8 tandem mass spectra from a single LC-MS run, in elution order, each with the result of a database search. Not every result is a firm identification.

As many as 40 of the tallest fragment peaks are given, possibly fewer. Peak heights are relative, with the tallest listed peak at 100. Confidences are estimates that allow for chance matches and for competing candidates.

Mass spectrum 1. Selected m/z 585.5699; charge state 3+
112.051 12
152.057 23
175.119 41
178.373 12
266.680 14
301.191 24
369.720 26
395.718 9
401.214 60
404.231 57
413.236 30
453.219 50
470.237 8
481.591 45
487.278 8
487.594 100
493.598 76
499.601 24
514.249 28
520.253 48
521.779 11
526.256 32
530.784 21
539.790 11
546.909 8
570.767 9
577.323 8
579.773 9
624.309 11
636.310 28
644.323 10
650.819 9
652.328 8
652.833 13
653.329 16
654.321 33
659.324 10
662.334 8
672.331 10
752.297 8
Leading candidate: (tmtpro)-ARS(ph)HS(ph)PSS(ph)PER
Probability correct: 95%
Annotation: 175.119 (y1); 266.680 (b2++); 301.191 (b3-H3PO4++); 369.720 (b4-H3PO4++); 401.214 (y3); 453.219 (b5-H3PO4++); 470.237 (y4-H3PO4); 654.321 (y6-H3PO4); 752.297 (y6)

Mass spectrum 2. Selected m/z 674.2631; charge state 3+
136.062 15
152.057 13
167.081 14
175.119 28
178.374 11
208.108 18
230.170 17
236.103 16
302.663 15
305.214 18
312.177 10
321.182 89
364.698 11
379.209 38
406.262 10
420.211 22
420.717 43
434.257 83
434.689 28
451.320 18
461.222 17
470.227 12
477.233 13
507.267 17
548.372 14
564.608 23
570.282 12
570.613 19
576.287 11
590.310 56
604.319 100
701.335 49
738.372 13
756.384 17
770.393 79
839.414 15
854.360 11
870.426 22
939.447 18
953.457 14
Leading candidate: (tmtpro)-ESS(ph)PSNS(ph)PS(ph)PQGFR
Probability correct: 60%
Not ruled out: (tmtpro)-ESS(ph)PS(ph)NSPS(ph)PQGFR, probability 15%; (tmtpro)-ES(ph)SPSNS(ph)PS(ph)PQGFR, probability 10%; other, probability 15%
Annotation (top candidate): 175.119 (y1); 302.663 (y5++); 305.214 (whole tag); 379.209 (y3); 406.262 (a1); 434.257 (b1); 434.689 (y7++); 507.267 (y4); 590.310 (b3-H3PO4); 604.319 (y5); 770.393 (y7-H3PO4); 854.360 (b5-H2O)

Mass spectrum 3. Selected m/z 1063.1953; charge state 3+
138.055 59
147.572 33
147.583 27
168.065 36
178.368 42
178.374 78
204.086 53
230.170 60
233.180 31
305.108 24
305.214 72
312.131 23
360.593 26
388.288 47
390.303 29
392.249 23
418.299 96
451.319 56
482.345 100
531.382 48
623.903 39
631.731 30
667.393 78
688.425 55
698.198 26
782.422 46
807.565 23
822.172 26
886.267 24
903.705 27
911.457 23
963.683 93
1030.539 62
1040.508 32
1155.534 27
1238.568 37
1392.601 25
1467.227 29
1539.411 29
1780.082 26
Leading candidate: (tmtpro)-LLK(tmtpro)PGEEPSEYT(ph)DEEDTK(tmtpro)D
Probability correct: 60%
Not ruled out: (tmtpro)-LLK(tmtpro)PGEEPS(ph)EYTDEEDTK(tmtpro)D, probability 30%; (tmtpro)-LLK(tmtpro)PGEEPSEY(ph)TDEEDTK(tmtpro)D, probability 5%
Annotation (top candidate): 305.214 (whole tag); 390.303 (a1); 418.299 (b1); 482.345 (b3++); 531.382 (b2); 623.903 (b6++); 667.393 (y3); 688.425 (b7++); 782.422 (y4); 911.457 (y5); 963.683 (b3); 1030.539 (prec-H3PO4+++); 1040.508 (y6); 1155.534 (y7); 1238.568 (y8-H3PO4)

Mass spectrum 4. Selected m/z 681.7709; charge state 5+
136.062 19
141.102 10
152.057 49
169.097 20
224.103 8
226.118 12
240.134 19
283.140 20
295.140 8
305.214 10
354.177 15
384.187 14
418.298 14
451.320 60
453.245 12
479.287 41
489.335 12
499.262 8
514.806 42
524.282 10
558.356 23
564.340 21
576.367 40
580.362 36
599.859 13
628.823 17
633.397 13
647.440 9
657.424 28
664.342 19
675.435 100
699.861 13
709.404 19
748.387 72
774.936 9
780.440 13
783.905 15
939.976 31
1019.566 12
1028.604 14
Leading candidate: unidentified

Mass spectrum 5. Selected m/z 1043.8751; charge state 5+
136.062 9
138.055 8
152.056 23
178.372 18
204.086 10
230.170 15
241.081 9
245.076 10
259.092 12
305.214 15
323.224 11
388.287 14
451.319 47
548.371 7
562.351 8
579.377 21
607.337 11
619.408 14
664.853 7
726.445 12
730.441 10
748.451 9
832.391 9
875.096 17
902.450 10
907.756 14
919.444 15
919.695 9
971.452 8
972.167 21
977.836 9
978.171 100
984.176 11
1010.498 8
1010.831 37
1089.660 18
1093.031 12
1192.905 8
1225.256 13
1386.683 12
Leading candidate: (tmtpro)-MSEK(tmtpro)EDQVQRTSEEEPEPSVS(ph)ENEEVDAEEANS(ph)FQK(tmtpro) picked at isotope +2
Probability correct: 10%
Not ruled out: (tmtpro)-MSEK(tmtpro)EDQVQRTSEEEPEPS(ph)VSENEEVDAEEANS(ph)FQK(tmtpro) picked at isotope +2, probability 10%; (tmtpro)-MSEK(tmtpro)EDQVQRTS(ph)EEEPEPSVSENEEVDAEEANS(ph)FQK(tmtpro) picked at isotope +2, probability 10%; (tmtpro)-MSEK(tmtpro)EDQVQRTSEEEPEPS(ph)VS(ph)ENEEVDAEEANSFQK(tmtpro) picked at isotope +2, probability 5%; other, probability 65%
Annotation (top candidate): 305.214 (whole tag); 451.319 (y1); 562.351 (y2-NH3); 579.377 (y2); 607.337 (b5++); 664.853 (b6++); 726.445 (y3)

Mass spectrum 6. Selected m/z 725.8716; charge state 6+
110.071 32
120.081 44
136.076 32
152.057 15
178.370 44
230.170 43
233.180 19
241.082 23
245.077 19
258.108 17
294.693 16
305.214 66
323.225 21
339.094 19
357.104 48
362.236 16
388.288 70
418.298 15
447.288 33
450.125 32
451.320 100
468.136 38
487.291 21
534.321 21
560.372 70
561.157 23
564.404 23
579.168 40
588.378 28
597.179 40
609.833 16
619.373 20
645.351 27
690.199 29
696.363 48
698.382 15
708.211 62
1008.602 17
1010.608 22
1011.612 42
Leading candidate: (tmtpro)-AAIPPPVY(ph)EEPDRPRSPTGPSNSFLANMGGTVAHK(tmtpro) picked at isotope +1
Probability correct: 25%
Not ruled out: (tmtpro)-AAIPPPVYEEPDRPRS(ph)PTGPSNSFLANMGGTVAHK(tmtpro) picked at isotope +1, probability 15%; (tmtpro)-AAIPPPVY(ph)EEPDRPRSPTGPSN(deam)SFLANMGGTVAHK(tmtpro), probability 5%; other, probability 55%
Annotation (top candidate): 110.071 (immonium H); 120.081 (immonium F); 136.076 (immonium Y); 294.693 (y2++); 305.214 (whole tag); 447.288 (b2); 451.320 (y1); 487.291 (y7++); 560.372 (b3); 588.378 (y2); 609.833 (y9++); 645.351 (y10++)

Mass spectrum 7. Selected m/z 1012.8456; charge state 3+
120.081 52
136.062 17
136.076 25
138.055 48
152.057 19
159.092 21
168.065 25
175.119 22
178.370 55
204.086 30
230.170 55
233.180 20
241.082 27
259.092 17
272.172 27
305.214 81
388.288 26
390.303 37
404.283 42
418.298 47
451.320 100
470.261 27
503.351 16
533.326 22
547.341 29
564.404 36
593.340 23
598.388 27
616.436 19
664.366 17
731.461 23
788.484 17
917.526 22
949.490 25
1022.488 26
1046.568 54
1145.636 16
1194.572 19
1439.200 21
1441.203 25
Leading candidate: (tmtpro)-IEGGSSNVFSMFEQTQIQEFK(tmtpro), carrying a sodium ion in place of a proton (+21.982 Da) at an undetermined site
Probability correct: 40%
Not ruled out: other, probability 60%
Annotation: 120.081 (immonium F); 305.214 (whole tag); 390.303 (a1); 418.298 (b1); 451.320 (y1); 547.341 (b2); 598.388 (y2); 949.490 (b7)

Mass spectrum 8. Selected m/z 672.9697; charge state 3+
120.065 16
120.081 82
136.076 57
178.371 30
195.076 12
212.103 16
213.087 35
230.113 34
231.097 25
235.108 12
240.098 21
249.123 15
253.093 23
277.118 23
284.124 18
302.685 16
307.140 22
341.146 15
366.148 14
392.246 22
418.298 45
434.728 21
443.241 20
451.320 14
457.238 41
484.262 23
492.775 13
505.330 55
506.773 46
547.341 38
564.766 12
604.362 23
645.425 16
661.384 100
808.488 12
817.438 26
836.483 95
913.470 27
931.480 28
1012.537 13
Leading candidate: (tmtpro)-IEGGSS(ph)NVFSMFEQT
Probability correct: 55%
Not ruled out: (tmtpro)-IEGGS(ph)SNVFSMFEQT, probability 40%
Annotation (top candidate): 120.065 (y1); 120.081 (immonium F); 230.113 (y2-H2O); 231.097 (y2-NH3); 366.148 (int FSM); 418.298 (b1); 547.341 (b2); 604.362 (b3); 661.384 (b4); 817.438 (b6-H3PO4); 931.480 (b7-H3PO4)

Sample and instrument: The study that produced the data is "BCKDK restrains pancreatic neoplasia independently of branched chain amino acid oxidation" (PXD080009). Sampled organism(s): Mus musculus. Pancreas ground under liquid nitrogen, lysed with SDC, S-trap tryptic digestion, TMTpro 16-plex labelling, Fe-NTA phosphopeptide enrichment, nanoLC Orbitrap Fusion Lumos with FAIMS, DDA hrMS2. Sample details: material: pancreas tissue; extract: phosphopeptide enrichment (Fe-NTA). Cleaved with trypsin. MS instrument: Orbitrap Fusion Lumos | fragmentation: HCD.